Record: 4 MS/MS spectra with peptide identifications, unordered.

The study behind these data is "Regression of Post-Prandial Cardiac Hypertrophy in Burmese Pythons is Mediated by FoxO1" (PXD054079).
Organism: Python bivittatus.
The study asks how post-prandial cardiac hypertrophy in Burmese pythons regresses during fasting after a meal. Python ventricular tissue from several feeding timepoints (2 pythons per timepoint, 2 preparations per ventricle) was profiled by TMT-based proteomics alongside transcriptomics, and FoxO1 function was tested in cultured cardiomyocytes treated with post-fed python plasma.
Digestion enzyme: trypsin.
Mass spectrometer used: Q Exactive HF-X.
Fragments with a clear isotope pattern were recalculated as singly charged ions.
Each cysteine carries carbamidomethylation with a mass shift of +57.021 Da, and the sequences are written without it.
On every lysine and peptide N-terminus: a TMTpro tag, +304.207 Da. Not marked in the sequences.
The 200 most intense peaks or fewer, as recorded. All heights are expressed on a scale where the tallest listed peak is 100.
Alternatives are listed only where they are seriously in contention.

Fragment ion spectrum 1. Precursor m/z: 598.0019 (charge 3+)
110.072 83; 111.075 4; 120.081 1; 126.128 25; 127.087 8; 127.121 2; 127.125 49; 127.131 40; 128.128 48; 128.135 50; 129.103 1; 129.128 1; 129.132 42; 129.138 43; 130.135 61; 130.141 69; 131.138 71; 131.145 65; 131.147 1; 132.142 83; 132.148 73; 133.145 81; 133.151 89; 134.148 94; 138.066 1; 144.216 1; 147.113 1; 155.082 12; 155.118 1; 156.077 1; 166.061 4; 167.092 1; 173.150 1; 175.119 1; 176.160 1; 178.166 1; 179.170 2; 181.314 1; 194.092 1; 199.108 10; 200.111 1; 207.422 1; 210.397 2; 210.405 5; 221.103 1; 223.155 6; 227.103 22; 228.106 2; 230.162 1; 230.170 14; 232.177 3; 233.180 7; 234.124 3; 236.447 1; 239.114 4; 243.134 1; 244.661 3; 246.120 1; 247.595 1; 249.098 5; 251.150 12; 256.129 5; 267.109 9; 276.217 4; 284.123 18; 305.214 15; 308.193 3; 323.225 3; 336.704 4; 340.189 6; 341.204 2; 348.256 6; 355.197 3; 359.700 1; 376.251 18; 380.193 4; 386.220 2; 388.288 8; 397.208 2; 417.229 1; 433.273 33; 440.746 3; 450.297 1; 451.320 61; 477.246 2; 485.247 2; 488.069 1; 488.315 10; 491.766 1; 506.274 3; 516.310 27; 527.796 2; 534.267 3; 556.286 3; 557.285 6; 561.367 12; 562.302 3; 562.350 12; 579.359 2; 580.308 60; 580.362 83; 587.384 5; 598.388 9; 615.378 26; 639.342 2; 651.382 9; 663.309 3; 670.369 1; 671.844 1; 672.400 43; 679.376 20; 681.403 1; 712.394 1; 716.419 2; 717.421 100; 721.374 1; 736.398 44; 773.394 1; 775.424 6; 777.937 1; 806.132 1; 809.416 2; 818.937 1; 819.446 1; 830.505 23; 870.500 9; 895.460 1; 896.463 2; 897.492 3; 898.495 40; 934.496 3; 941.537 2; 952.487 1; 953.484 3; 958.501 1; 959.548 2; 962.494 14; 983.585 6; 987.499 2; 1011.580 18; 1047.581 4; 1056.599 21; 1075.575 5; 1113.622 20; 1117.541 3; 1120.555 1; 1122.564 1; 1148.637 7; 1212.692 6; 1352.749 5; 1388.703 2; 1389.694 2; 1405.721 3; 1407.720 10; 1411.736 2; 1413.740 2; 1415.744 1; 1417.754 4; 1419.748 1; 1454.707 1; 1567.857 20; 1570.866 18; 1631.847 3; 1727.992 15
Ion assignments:
451.32: y1
580.36: y2
717.42: y3
830.51: y4
959.55: y5
1056.60: y6
1113.62: y7
1212.69: y8
376.25: b1
433.27: b2
580.31: b3
679.38: b4
736.40: b5
962.49: b7
1075.58: b8
562.35: y2-H2O
941.54: y5-H2O
1352.75: y10-CH4SO
516.31: b3-CH4SO
562.30: b3-H2O
615.38: b4-CH4SO
672.40: b5-CH4SO
898.50: b7-CH4SO
1011.58: b8-CH4SO
1148.64: b9-CH4SO
348.26: a1
651.38: a4
934.50: a7
1047.58: a8
127.09: internal GP-CO
155.08: internal GP
199.11: internal PE-CO
223.16: internal LH-CO
227.10: internal PE
239.11: internal HE-CO
243.13: internal EL
249.10: internal HE-H2O
251.15: internal LH
267.11: internal HE
284.12: internal GPE
340.19: internal PEL
380.19: internal ELH
397.21: internal GPEL
477.25: internal PELH
110.07: imm(H)
305.21: cleaved tag
126.13: reporter
127.12: reporter
127.13: reporter
127.13: reporter
128.13: reporter
128.14: reporter
129.13: reporter
129.13: reporter
129.14: reporter
130.14: reporter
130.14: reporter
131.14: reporter
131.15: reporter
131.15: reporter
132.14: reporter
132.15: reporter
133.15: reporter
133.15: reporter
134.15: reporter
111.08: imm(H) M+1
200.11: internal PE-CO M+1
228.11: internal PE M+1
Possible identities:
1. AGM(ox)VGPELHEK (0.99)
Intensity explained: 86%
Taxon: Python bivittatus

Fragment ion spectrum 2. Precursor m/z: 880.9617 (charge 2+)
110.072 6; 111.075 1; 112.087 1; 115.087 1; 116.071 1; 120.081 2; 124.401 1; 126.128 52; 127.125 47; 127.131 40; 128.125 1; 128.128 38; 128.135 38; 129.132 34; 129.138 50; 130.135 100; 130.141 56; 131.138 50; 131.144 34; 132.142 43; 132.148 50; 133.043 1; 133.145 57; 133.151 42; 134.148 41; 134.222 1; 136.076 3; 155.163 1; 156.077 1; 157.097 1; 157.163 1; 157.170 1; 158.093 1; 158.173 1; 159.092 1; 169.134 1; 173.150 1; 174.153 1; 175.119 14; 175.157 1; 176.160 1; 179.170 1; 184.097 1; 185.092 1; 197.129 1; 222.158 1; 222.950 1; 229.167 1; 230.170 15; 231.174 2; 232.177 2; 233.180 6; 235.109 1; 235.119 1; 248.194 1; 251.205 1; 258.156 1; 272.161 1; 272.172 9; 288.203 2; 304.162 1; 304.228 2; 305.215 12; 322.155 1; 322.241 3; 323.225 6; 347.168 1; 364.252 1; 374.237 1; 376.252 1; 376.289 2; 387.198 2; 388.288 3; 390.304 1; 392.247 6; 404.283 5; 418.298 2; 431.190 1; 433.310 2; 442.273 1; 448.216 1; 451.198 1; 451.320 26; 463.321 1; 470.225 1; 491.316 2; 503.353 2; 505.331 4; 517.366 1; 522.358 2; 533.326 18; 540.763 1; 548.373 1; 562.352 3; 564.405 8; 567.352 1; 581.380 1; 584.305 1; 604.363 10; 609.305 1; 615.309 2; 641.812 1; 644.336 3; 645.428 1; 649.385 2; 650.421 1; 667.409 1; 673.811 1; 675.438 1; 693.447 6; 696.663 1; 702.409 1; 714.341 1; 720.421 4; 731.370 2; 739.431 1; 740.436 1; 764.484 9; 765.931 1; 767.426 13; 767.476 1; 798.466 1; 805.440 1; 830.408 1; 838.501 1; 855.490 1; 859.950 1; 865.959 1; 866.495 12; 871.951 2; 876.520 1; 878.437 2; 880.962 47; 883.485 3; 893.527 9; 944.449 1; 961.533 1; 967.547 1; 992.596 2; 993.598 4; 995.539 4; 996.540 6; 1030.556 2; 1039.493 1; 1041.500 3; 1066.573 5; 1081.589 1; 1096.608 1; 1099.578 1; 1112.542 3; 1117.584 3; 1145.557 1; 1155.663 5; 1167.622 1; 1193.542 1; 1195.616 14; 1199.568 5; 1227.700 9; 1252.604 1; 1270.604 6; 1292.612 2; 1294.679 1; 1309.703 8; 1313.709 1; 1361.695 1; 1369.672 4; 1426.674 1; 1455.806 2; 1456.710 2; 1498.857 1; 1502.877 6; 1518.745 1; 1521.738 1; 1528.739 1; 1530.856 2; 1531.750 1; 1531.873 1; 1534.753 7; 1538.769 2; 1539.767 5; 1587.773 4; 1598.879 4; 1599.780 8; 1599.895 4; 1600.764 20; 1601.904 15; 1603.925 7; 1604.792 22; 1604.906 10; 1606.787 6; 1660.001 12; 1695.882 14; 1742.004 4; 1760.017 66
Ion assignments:
175.12: y1
347.17: y3
448.22: y4
644.34: y6
731.37: y7
878.44: y8
1041.50: y9
1112.54: y10
1199.57: y11
1270.60: y12
1369.67: y13
392.25: b1
491.32: b2
562.35: b3
649.39: b4
720.42: b5
883.49: b6
1030.56: b7
1117.58: b8
1313.71: b10
158.09: y1-NH3
431.19: y4-NH3
714.34: y7-NH3
1252.60: y12-H2O
702.41: b5-H2O
1099.58: b8-H2O
364.25: a1
463.32: a2
855.49: a6
871.95: prec-H2O^2
880.96: prec^2
112.09: imm(R-NH3)
120.08: imm(F)
136.08: imm(Y)
305.22: cleaved tag
126.13: reporter
127.13: reporter
127.13: reporter
128.13: reporter
128.13: reporter
128.14: reporter
129.13: reporter
129.14: reporter
130.14: reporter
130.14: reporter
131.14: reporter
131.14: reporter
132.14: reporter
132.15: reporter
133.15: reporter
133.15: reporter
134.15: reporter
Possible identities:
1. SVASAYFSPVTGDR (0.90)
Intensity explained: 63%
Taxon: Python bivittatus

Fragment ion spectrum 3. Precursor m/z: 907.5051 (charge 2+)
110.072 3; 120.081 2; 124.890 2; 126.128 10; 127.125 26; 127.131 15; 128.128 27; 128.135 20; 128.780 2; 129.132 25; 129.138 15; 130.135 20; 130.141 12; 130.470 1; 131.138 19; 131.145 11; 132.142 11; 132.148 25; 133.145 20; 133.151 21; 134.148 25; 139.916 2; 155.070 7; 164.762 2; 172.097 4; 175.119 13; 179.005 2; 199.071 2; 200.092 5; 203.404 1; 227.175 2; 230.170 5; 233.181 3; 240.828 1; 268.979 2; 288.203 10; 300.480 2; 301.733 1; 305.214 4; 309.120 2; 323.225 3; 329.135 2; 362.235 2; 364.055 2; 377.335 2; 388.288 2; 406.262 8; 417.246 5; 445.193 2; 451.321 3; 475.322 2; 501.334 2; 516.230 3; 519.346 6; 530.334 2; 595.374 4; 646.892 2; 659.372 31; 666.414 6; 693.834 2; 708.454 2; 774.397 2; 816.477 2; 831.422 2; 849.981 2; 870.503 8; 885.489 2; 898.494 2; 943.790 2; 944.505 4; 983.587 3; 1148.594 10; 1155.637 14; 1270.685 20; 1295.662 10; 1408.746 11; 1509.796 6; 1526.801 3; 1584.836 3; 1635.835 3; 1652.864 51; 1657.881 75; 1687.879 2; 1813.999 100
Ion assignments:
175.12: y1
288.20: y2
417.25: y3
659.37: y5
774.40: y6
831.42: y7
944.51: y8
1148.59: y10
1295.66: y11
1408.75: y12
406.26: b1
519.35: b2
666.41: b3
870.50: b5
983.59: b6
1155.64: b8
1526.80: b11
501.33: b2-H2O
898.49: prec-H2O^2
1814.00: prec
120.08: imm(F)
305.21: cleaved tag
126.13: reporter
127.13: reporter
127.13: reporter
128.13: reporter
128.14: reporter
129.13: reporter
129.14: reporter
130.14: reporter
130.14: reporter
131.14: reporter
131.15: reporter
132.14: reporter
132.15: reporter
133.15: reporter
133.15: reporter
134.15: reporter
Possible identities:
1. TLFGFLGDIEELR (0.99)
Intensity explained: 69%
Taxon: Python bivittatus

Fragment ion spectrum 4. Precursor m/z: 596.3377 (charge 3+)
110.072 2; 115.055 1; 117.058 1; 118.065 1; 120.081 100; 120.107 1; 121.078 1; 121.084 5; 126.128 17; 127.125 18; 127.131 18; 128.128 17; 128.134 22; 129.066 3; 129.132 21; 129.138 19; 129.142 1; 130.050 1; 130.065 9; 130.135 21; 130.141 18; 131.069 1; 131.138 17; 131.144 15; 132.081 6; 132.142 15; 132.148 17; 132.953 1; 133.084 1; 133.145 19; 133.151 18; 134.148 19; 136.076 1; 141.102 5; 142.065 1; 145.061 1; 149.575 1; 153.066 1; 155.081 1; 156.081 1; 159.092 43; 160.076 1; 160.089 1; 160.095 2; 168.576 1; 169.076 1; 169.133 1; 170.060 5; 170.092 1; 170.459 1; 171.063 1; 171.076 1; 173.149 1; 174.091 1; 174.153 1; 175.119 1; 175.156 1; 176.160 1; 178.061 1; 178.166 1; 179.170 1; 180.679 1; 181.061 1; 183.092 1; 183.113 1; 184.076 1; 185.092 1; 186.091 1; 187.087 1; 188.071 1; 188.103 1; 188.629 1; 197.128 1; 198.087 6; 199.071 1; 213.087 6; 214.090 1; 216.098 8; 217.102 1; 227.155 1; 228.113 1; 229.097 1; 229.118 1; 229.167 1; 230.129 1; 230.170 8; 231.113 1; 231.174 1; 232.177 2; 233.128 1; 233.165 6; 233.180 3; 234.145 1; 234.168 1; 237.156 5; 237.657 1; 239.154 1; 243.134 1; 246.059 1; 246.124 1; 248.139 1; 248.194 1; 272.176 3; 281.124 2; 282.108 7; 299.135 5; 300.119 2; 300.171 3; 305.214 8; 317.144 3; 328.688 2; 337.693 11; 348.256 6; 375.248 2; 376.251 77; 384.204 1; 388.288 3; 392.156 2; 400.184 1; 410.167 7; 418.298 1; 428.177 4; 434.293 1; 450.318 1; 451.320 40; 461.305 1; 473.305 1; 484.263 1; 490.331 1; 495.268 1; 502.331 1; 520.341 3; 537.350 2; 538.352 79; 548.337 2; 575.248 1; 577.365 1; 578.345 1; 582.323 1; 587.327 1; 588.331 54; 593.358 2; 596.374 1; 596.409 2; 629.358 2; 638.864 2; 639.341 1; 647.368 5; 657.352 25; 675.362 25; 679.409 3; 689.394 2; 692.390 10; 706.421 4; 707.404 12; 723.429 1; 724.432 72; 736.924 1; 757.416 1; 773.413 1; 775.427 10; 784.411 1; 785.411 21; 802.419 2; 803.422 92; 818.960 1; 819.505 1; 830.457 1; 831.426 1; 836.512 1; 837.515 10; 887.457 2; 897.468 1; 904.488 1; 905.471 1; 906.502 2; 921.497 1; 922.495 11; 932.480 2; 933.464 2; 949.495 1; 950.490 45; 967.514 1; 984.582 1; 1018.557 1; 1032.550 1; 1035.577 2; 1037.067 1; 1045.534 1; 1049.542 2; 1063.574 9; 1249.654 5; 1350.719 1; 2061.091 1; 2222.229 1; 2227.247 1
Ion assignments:
451.32: y1
538.35: y2
724.43: y3
837.52: y4
984.58: y5
376.25: b1
473.31: b2
588.33: b3
675.36: b4
803.42: b5
950.49: b6
1063.57: b7
1249.65: b8
434.29: y1-NH3
520.34: y2-H2O
706.42: y3-H2O
707.40: y3-NH3
819.51: y4-H2O
657.35: b4-H2O
785.41: b5-H2O
932.48: b6-H2O
933.46: b6-NH3
348.26: a1
647.37: a4
775.43: a5
922.50: a6
1035.58: a7
185.09: internal PD-CO
188.10: internal SQ-CO
198.09: internal SQ-H2O
213.09: internal PD
216.10: internal SQ
272.18: internal IW-CO
282.11: internal PDS-H2O
300.12: internal PDS
300.17: internal IW
428.18: internal PDSQ
575.25: internal PDSQF
120.08: imm(F)
159.09: imm(W)
305.21: cleaved tag
126.13: reporter
127.13: reporter
127.13: reporter
128.13: reporter
128.13: reporter
129.13: reporter
129.14: reporter
129.14: reporter
130.14: reporter
130.14: reporter
131.14: reporter
131.14: reporter
132.14: reporter
132.15: reporter
133.15: reporter
133.15: reporter
134.15: reporter
121.08: imm(F) M+1
160.10: imm(W) M+1
214.09: internal PD M+1
217.10: internal SQ M+1
Possible identities:
1. APDSQFIWSK (0.99)
Intensity explained: 86%
Taxon: Python bivittatus